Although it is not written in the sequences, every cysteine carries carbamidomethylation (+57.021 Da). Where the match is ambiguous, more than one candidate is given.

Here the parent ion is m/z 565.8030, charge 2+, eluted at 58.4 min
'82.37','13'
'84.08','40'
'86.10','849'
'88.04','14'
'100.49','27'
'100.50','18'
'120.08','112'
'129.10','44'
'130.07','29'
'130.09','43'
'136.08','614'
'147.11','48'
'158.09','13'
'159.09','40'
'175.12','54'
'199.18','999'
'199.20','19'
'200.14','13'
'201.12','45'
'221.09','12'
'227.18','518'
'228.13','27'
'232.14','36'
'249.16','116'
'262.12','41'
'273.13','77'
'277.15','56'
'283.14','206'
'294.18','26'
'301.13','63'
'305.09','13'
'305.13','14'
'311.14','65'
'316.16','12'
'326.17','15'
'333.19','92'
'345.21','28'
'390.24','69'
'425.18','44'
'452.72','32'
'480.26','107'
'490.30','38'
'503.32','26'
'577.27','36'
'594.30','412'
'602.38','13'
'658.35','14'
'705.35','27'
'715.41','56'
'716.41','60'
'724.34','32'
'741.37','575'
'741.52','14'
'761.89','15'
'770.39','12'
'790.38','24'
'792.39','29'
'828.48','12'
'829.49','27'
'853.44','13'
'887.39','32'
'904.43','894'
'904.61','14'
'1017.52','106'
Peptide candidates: {"LLYFNFTGR": 0.80, "LIYFNFTGR": 0.20}
Leucine and isoleucine cannot be told apart here.
Measured neutral mass: 1129.591 Da
Fragment assignments, taking the likeliest candidate: 175.12 = y1 +R, 232.14 = y2 +G, 333.19 = y3 +T, 480.26 = y4 +F, 594.30 = y5 +N, 741.37 = y6 +F, 904.43 = y7 +Y, 452.72 = y7(2+), 1017.52 = y8 +L, 227.18 = b2 +LL, 390.24 = b3 +Y, 158.09 = y1-NH3, 316.16 = y3-NH3, 577.27 = y5-NH3, 724.34 = y6-NH3, 199.18 = a2, 249.16 = int LY-CO, 262.12 = int FN, 277.15 = int LY, 283.14 = int YF-CO, 311.14 = int YF, 425.18 = int YFN, 86.10 = imm. L/I, 120.08 = imm. F, 136.08 = imm. Y

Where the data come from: Origin (species): Psylliodes chrysocephalus. The sample was digested using trypsin. The mass spectrometer used was Q Exactive, with HCD as the fragmentation method.